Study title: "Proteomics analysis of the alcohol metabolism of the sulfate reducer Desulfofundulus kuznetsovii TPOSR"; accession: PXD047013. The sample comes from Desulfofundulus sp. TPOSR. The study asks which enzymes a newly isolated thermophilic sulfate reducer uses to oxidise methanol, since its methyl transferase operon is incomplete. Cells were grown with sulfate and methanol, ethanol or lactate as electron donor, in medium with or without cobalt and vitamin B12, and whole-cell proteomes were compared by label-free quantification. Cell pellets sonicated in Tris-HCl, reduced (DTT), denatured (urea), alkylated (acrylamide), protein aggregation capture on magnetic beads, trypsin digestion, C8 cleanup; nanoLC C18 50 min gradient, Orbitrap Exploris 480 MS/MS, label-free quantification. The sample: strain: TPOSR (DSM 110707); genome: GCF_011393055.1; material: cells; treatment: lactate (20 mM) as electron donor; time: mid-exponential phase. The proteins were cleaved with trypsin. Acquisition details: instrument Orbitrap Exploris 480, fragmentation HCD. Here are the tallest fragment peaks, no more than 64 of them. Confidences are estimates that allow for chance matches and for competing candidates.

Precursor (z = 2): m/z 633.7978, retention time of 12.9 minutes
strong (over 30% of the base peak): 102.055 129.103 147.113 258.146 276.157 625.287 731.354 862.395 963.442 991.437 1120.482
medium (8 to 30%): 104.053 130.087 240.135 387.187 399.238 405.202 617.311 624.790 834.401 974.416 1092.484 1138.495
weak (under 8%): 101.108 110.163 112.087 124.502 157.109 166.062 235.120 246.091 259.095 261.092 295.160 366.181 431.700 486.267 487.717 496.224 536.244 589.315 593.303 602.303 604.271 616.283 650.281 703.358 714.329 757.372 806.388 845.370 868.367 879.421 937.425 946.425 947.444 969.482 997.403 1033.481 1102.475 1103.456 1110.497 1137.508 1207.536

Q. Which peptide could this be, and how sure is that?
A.
* RIESMNMEEK (confident)

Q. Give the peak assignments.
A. 101.108 = imm K, 102.055 = imm E, 104.053 = imm M, 112.087 = imm R-NH3, 129.103 = y_1-H2O, 130.087 = y_1-NH3, 147.113 = y_1, 246.091 = MN internal, 258.146 = y_2-H2O, 259.095 = EE internal, 261.092 = ME internal, 276.157 = y_2, 366.181 = b_6^2, 387.187 = y_3-H2O, 399.238 = b_3, 405.202 = y_3, 431.700 = b_7^2, 486.267 = b_4, 496.224 = b_8^2, 536.244 = y_4, 589.315 = a_5, 617.311 = b_5, 624.790 = precursor-H2O^2, 625.287 = precursor-NH3^2, 650.281 = y_5, 703.358 = a_6, 714.329 = b_6-NH3, 731.354 = b_6, 834.401 = a_7, 845.370 = b_7-NH3, 862.395 = b_7, 868.367 = y_7, 963.442 = a_8, 974.416 = b_8-NH3, 991.437 = b_8, 997.403 = y_8, 1092.484 = y_9-H2O, 1102.475 = b_9-H2O, 1103.456 = b_9-NH3, 1110.497 = y_9, 1120.482 = b_9

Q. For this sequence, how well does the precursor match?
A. m/z (calc) = 633.7945; error = +5.2 ppm.

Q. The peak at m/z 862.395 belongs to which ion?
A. Assignment for m/z 862.395: b_7, i.e. the first 7 residues (RIESMNM), charge 1+.